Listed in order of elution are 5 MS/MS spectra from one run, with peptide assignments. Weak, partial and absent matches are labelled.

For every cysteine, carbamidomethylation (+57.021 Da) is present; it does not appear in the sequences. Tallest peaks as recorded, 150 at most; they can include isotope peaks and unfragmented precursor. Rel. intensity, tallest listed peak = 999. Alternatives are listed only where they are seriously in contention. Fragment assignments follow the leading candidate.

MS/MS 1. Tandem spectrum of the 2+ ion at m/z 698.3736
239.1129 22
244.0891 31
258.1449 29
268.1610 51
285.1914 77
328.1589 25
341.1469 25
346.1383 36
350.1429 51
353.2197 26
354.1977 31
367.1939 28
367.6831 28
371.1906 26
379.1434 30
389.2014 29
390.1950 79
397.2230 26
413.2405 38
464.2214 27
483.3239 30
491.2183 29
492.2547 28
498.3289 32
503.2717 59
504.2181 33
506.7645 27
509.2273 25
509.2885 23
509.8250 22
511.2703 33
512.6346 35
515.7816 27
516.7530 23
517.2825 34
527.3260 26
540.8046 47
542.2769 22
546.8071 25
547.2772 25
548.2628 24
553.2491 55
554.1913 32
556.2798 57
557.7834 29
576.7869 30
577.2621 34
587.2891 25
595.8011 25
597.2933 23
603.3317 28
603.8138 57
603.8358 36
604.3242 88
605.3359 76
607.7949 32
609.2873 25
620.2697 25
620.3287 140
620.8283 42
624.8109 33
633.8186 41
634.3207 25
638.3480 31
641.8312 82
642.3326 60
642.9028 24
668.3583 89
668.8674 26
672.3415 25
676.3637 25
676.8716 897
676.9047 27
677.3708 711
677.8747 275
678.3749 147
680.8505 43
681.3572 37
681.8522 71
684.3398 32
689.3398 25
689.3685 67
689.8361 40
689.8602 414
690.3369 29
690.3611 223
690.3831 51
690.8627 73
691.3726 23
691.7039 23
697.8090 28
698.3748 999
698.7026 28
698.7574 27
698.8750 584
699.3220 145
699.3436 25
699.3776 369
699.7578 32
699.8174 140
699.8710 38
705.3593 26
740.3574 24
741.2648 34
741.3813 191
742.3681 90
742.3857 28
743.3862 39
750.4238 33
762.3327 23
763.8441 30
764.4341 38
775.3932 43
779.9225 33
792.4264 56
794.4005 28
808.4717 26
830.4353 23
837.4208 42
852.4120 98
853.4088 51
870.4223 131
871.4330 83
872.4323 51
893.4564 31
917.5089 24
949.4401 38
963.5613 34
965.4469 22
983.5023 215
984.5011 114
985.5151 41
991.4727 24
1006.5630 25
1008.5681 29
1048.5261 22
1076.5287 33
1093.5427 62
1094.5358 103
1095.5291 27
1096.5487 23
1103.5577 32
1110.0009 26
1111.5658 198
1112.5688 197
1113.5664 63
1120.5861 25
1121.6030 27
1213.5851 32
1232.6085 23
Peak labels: y2-H2O = 258.1449, b2-NH3 = 268.1610, b2 = 285.1914, y6^2 = 371.1906, y3 = 390.1950, b3 = 413.2405, y8^2 = 492.2547, y4 = 503.2717, y9-H2O^2 = 547.2772, y9^2 = 556.2798, y5-NH3 = 587.2891, y5 = 604.3242, b5-NH3 = 638.3480, y10^2 = 641.8312, y10^2 M+1 = 642.3326, p-H2O^2 = 689.3685, p-NH3^2 = 689.8602, p-NH3^2 M+1 = 690.3611, p-NH3^2 M+2 = 690.8627, p^2 = 698.3748, p^2 M+1 = 698.8750, p^2 M+2 = 699.3776, y6 = 741.3813, y6 M+1 = 742.3857, a6 = 764.4341, b6-NH3 = 775.3932, b6 = 792.4264, y7-H2O = 852.4120, y7-H2O M+1 = 853.4088, y7 = 870.4223, y7 M+1 = 871.4330, y7 M+2 = 872.4323, y8 = 983.5023, y8 M+1 = 984.5011, b8 = 1006.5630, y9-H2O = 1093.5427, y9-NH3 = 1094.5358, b9-NH3 = 1103.5577, y9 = 1111.5658, y9 M+1 = 1112.5688, y9 M+2 = 1113.5664, b9 = 1120.5861, b10-NH3 = 1232.6085
Ranking:
* LK[+43.0058]QIEHTLNEK - 0.85
* none of these - 0.15

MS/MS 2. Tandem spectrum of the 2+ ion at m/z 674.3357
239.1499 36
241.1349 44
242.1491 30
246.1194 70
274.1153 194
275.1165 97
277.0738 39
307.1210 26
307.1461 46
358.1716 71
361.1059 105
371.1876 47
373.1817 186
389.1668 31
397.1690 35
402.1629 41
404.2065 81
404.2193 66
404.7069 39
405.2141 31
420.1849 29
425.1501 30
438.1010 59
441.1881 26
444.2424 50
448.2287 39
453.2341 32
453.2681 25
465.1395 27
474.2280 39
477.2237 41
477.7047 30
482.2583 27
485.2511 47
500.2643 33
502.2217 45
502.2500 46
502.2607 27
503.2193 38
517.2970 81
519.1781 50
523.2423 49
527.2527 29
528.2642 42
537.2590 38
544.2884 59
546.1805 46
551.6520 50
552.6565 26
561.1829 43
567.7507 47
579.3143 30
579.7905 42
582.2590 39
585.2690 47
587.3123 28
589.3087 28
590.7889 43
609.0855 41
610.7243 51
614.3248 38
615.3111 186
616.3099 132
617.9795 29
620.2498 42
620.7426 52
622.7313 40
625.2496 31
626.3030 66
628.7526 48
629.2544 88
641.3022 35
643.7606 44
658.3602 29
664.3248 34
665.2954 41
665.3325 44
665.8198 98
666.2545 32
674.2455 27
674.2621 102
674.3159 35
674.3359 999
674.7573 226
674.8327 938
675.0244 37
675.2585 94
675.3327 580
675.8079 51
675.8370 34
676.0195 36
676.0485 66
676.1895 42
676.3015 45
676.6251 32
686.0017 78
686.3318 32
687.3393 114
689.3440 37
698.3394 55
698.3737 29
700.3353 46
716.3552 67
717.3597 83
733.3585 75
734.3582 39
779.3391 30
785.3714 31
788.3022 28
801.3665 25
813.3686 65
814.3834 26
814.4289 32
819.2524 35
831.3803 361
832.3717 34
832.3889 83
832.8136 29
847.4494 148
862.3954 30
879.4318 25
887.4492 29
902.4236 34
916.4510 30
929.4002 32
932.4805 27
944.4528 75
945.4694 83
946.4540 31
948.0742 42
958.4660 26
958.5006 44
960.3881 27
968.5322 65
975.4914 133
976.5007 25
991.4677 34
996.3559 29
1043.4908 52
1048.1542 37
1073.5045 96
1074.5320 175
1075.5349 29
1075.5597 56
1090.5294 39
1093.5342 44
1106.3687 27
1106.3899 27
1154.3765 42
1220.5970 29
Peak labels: nothing assigned
Ranking: unidentified

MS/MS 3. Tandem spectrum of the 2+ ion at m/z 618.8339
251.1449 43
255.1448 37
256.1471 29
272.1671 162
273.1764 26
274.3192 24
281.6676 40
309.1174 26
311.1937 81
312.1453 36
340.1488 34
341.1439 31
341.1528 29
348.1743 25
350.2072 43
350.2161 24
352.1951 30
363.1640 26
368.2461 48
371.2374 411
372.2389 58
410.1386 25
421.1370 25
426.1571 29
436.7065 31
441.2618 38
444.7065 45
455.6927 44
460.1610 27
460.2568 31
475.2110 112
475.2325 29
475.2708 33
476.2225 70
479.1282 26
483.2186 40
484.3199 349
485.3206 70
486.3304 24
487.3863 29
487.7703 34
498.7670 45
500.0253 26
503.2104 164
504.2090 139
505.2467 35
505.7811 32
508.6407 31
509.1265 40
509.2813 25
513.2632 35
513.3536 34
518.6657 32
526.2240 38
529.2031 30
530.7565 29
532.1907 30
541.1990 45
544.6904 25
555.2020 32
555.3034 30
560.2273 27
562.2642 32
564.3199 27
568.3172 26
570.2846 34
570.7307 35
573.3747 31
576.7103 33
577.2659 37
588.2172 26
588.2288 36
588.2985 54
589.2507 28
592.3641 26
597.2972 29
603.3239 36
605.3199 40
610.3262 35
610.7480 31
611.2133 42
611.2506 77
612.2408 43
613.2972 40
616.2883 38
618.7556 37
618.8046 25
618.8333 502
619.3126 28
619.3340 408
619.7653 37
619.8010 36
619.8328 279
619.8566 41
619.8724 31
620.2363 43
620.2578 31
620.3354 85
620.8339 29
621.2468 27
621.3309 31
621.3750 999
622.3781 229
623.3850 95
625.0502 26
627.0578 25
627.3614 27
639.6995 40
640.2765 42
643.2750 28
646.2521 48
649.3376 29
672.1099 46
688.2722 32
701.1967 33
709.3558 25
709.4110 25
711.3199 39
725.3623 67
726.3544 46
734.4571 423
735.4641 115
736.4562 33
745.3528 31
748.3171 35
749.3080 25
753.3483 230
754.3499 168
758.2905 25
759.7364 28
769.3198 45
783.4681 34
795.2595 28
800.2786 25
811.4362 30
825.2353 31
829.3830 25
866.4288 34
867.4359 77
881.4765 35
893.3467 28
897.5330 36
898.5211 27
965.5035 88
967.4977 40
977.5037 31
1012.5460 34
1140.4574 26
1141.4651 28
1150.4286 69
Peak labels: y2-NH3 = 255.1448, y2 = 272.1671, y5^2 = 311.1937, b3 = 340.1488, internal HIV = 350.2161, y3 = 371.2374, y3 M+1 = 372.2389, a4 = 475.2110, y4 = 484.3199, y4 M+1 = 485.3206, b4 = 503.2104, a5 = 588.2985, p-NH3^2 = 610.3262, b5 = 616.2883, p^2 = 618.8333, p^2 M+1 = 619.3340, p^2 M+2 = 619.8328, y5 = 621.3750, y5 M+1 = 622.3781, y5 M+2 = 623.3850, y6 = 734.4571, y6 M+1 = 735.4641, b6 = 753.3483, b6 M+1 = 754.3499, b7 = 866.4288, y7 = 897.5330, b8 = 965.5035, y8 = 1012.5460
Ranking:
* [-18.0106]-ELDYIHIVPR - 0.70
* none of these - 0.30

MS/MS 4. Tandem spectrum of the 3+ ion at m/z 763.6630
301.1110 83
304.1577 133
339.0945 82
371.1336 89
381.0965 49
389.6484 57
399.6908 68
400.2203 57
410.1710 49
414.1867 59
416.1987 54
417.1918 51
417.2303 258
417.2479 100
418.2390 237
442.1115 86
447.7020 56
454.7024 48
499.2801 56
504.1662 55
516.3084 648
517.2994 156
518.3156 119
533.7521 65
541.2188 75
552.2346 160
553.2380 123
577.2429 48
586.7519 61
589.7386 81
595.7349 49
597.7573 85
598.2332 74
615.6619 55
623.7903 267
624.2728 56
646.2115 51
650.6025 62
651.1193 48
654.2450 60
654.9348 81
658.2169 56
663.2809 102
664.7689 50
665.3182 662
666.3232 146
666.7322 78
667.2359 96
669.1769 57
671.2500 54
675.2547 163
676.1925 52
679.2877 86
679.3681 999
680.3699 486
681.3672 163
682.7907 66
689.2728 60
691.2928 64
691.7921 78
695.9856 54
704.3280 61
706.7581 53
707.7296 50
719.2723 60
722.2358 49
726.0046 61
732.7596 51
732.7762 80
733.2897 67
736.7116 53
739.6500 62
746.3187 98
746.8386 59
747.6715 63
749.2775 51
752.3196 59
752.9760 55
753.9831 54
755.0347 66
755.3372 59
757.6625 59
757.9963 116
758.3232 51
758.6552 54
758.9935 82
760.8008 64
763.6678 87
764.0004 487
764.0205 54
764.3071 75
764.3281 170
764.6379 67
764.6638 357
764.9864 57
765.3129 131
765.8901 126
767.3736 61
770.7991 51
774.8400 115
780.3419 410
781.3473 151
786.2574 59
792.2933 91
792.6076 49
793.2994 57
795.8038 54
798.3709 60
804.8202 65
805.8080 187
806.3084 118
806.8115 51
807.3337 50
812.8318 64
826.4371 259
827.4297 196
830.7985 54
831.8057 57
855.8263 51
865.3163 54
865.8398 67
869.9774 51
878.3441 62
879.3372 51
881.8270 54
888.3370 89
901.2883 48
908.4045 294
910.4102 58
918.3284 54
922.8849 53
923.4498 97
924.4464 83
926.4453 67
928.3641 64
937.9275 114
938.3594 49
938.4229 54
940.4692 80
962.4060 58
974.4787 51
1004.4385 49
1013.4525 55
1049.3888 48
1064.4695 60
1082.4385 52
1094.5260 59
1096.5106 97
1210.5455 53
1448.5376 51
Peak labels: internal DQG = 301.1110, y2 = 304.1577, y3-NH3 = 400.2203, y3 = 417.2479, b8^2 = 454.7024, y4-NH3 = 499.2801, y4 = 516.3084, b5 = 552.2346, b11-NH3^2 = 589.7386, b11^2 = 598.2332, b6 = 665.3182, b6 M+1 = 666.3232, b13-NH3^2 = 666.7322, b13-NH3^2 M+1 = 667.2359, b13^2 = 675.2547, y5 = 679.3681, y5 M+1 = 680.3699, y5 M+2 = 681.3672, y12-NH3^2 = 682.7907, y12^2 = 691.2928, y12^2 M+1 = 691.7921, y13-H2O^2 = 746.3187, y13^2 = 755.3372, p-H2O^3 = 757.6625, p-NH3^3 = 757.9963, p^3 = 763.6678, b7 = 780.3419, b7 M+1 = 781.3473, b15^2 = 805.8080, b15^2 M+1 = 806.3084, b15^2 M+2 = 806.8115, y14^2 = 812.8318, y6 = 826.4371, b16-H2O^2 = 878.3441, b8 = 908.4045, y16-NH3^2 = 910.4102, y7-NH3 = 923.4498, y7-NH3 M+1 = 924.4464, b17-NH3^2 = 928.3641, y7 = 940.4692, y9 = 1094.5260
Ranking:
* ADEHVIDQGDDGD[-18.0106]NFYVIER - 0.55
* ADEHVIDQGD[-18.0106]DGDNFYVIER - 0.15
* ADEHVIDQGDD[-18.0106]GDNFYVIER - 0.15

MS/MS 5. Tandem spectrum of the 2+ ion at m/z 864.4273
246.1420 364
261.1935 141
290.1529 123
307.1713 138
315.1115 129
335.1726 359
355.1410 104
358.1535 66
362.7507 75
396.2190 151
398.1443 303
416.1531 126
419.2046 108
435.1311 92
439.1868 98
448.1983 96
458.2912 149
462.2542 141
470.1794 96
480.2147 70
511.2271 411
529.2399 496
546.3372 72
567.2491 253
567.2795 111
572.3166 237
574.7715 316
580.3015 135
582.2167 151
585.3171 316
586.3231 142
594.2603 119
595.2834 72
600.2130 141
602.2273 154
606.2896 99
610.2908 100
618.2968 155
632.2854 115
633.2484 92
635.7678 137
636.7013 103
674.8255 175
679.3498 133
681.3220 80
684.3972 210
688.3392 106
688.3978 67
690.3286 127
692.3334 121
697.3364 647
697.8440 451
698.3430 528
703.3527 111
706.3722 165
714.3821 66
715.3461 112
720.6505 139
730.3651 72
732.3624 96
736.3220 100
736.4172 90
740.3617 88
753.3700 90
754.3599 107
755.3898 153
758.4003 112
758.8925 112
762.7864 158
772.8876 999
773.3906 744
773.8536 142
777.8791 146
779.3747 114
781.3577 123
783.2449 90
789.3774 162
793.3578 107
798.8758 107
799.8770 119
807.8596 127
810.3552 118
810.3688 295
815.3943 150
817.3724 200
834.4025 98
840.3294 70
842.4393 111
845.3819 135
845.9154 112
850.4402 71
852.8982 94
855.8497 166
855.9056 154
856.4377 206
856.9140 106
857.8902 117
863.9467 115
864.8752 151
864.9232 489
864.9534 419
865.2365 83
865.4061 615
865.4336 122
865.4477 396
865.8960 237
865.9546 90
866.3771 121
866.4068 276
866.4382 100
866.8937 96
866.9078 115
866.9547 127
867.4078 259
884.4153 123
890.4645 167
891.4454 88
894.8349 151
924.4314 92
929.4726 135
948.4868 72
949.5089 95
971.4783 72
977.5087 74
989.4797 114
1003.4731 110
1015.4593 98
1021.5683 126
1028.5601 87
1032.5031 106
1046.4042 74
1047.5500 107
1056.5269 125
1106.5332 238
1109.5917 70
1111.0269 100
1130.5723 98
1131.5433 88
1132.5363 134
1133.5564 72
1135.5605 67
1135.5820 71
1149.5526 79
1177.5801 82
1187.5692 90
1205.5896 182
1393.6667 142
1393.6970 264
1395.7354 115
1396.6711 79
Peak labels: y2 = 246.1420, a2 = 307.1713, b2 = 335.1726, y3-NH3 = 358.1535, y9^2 = 567.2795, y5 = 585.3171, y5 M+1 = 586.3231, b4 = 595.2834, y11-H2O^2 = 688.3392, y11^2 = 697.3364, y11^2 M+1 = 697.8440, y11^2 M+2 = 698.3430, b5 = 781.3577, b12^2 = 798.8758, y7 = 850.4402, p-NH3^2 = 855.9056, y8-H2O = 929.4726, b7 = 1015.4593, y9 = 1133.5564, y11 = 1393.6970
Ranking:
* K[+43.0058]YPYWPHQPIENL - 0.90

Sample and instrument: Sample details: organism: Macaca fascicularis; material: sperm. Proteins were digested with trypsin. Analysis was carried out on timsTOF Pro.